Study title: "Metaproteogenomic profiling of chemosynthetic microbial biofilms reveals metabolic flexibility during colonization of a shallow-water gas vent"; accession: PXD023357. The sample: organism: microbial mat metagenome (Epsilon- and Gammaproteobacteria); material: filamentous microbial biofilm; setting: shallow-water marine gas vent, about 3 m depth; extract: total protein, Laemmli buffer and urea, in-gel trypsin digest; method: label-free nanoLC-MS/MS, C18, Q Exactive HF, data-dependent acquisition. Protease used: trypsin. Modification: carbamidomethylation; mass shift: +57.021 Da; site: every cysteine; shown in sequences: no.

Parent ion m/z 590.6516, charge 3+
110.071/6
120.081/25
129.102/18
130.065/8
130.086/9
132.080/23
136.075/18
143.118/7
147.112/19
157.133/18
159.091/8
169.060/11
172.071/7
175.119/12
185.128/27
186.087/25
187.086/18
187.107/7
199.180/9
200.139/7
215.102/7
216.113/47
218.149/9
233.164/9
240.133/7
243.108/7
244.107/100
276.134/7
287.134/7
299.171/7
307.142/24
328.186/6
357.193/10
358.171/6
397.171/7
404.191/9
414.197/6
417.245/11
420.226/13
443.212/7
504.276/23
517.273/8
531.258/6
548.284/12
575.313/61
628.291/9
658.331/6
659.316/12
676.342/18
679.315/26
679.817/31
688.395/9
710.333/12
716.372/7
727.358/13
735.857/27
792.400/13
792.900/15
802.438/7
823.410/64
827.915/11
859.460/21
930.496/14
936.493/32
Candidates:
#1 ANLDVDVIAGNIASGAAAK - firm
Modified residues: none | Chemical formula: C75H128N22O27 | Calculated monoisotopic mass: 1768.9319 Da | Bond coverage: 14 of 18 | Observed mass: 1768.933 Da | Order not fixed by the main ion series: A1-N2, V5-D6, G15-A17
Fragment assignments: 147.112 [y1 +K], 218.149 [y2 +A], 417.245 [y5 +GAA], 504.276 [y6 +S], 575.313 [y7 +A], 688.395 [y8 +I], 802.438 [y9 +N], 859.460 [y10 +G], 930.496 [y11 +A], 186.087 [b2 +AN], 299.171 [b3 +L], 414.197 [b4 +D], 628.291 [b6 +VD], 727.358 [b7 +V], 129.102 [y1-18], 130.086 [y1-17], 200.139 [y2-18], 169.060 [b2-17], 397.171 [b4-17], 710.333 [b7-17], 823.410 [b8-17], 243.108 [internal-AGN], 287.134 [internal-ASGA], 328.186 [internal-LDV], 443.212 [internal-LDVD]